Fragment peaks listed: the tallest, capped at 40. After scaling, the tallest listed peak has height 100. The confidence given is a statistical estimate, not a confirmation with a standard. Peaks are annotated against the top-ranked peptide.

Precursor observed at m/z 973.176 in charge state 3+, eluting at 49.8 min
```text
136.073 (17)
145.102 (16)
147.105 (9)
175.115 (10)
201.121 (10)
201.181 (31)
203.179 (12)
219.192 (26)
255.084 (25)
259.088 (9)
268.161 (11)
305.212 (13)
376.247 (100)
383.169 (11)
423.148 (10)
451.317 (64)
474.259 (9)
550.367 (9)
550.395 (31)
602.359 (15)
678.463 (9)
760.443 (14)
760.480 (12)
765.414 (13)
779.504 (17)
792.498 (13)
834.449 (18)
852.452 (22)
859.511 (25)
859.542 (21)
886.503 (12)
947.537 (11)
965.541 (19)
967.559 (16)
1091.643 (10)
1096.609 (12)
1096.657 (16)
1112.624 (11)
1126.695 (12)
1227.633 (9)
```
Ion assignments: y1 451.317, y2 550.395, y3 678.463, y4 779.504, y6 967.559, b1 376.247, b3 602.359, b4 765.414, b5 852.452, b6 965.541, b7 1112.624, b8 1227.633, b5-H2O 834.449, b6-H2O 947.537, imm(Y) 136.073
Interpretation: (+304.21)-APEYSLFDTC(+57.02)FDLSGMTQVK(+304.21) 0.90
Modified residues: an iTRAQ 8-plex tag on the N-terminus, carbamidomethylation on C10 and an iTRAQ 8-plex tag on K20
Elemental formula: C116[13C]14H201N29[15N]2O40S2
Explained intensity: 51%
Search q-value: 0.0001
From protein: Peptidase A1 domain-containing protein (Ahy_B02g057577, A0A445ACL8)
Location: 159-178
Protein's organism: Arachis hypogaea
Observed mass: 2916.506 Da
Stretches of unproven order: P2-E3, T9-S14, G15-M16

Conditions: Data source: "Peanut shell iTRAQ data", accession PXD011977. Sample species: Arachis hypogaea. Experimental condition: run type: fraction series; material: shell; extract: high-pH reversed-phase peptide fraction; itraq channels: mixed treatment conditions. Protease for the digest: trypsin. Data acquired on TripleTOF 5600.